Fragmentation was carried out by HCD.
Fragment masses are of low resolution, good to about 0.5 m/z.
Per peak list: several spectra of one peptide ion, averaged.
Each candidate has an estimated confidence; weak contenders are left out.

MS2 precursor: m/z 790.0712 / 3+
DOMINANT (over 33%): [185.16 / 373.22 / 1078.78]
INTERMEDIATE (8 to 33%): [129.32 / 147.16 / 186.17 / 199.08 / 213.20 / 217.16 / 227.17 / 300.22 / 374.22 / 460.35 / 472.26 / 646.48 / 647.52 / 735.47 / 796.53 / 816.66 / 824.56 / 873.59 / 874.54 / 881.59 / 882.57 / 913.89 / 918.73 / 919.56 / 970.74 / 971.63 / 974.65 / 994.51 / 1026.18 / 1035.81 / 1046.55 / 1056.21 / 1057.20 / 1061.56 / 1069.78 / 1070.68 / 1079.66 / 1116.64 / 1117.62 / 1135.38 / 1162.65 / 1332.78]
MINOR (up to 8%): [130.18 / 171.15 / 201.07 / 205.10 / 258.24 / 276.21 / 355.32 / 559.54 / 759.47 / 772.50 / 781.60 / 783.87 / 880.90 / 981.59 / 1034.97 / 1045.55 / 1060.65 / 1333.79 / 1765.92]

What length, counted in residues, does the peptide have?
It contains 24 residues.

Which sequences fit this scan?
- VLSENGGLEHGLTSTGGLSSVPEK (0.99)

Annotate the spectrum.
147.16 (y1), 185.16 (a2), 213.20 (b2), 258.24 (y2-18), 276.21 (y2), 300.22 (b3), 355.32 (y3-18), 373.22 (y3), 374.22 (y3 isotope), 472.26 (y4), 559.54 (y5), 646.48 (y6), 735.47 (y15^2), 759.47 (y7), 796.53 (b17-18^2), 816.66 (y8), 873.59 (y9), 874.54 (y9 isotope), 913.89 (y19^2), 970.74 (y20^2), 974.65 (y10), 1026.18 (y21-18^2), 1034.97 (y21^2), 1061.56 (y11), 1069.78 (y22-18^2), 1078.78 (y22^2), 1135.38 (y23^2), 1162.65 (y12), 1332.78 (y14), 1333.79 (y14 isotope)

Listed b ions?
b2 and b3.

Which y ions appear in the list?
y1, y2, y3, y4, y5, y6, y7, y8, y9, y10, y11, y12, y14, y15, y19, y20, y21, y22 and y23.

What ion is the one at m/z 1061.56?
Peak m/z 1061.56 -> y11: the last 11 residues (STGGLSSVPEK), charge 1+.